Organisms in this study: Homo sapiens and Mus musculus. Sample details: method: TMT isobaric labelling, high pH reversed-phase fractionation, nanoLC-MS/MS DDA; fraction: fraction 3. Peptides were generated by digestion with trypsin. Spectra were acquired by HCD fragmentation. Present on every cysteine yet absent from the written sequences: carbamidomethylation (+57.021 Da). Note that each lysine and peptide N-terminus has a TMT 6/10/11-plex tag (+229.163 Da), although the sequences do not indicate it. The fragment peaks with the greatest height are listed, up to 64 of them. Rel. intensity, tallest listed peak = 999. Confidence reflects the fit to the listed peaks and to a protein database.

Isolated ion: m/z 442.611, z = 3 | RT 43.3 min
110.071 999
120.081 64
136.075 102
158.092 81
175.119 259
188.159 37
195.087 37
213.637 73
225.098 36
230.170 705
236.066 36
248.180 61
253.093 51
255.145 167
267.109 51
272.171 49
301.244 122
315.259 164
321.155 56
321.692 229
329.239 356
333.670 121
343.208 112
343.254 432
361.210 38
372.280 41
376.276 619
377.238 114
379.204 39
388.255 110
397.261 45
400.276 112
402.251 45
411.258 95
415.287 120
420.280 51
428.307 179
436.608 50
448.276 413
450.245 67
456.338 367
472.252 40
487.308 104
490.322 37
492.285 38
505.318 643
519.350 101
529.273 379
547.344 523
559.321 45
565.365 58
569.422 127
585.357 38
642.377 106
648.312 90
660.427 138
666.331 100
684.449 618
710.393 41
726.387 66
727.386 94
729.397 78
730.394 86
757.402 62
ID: ILLDHEK
Probability correct: 0.50
Competing matches: IILDHEK, 0.50
Precursor neutral mass: 1324.811 Da
Identified fragments, taking the likeliest candidate:
110.071: immonium H
225.098: int(DH-CO)
230.170: whole tag
253.093: int(DH)
267.109: int(HE)
315.259: a(1)
321.692: y(3)^2
343.254: b(1)
376.276: y(1)
379.204: y(4)^2
402.251: b(5)-H2O^2
411.258: b(5)^2
436.608: prec-H2O^3
456.338: b(2)
487.308: y(2)-H2O
492.285: y(6)^2
505.318: y(2)
569.422: b(3)
642.377: y(3)
684.449: b(4)
757.402: y(4)
Another precursor seems to contribute: FAVLHGEAPR (3+), giving y(1) 175.119, y(2) 272.171, y(3) 343.208, b(2) 448.276, y(4) 472.252, y(5) 529.273, b(3) 547.344, b(4) 660.427, y(6) 666.331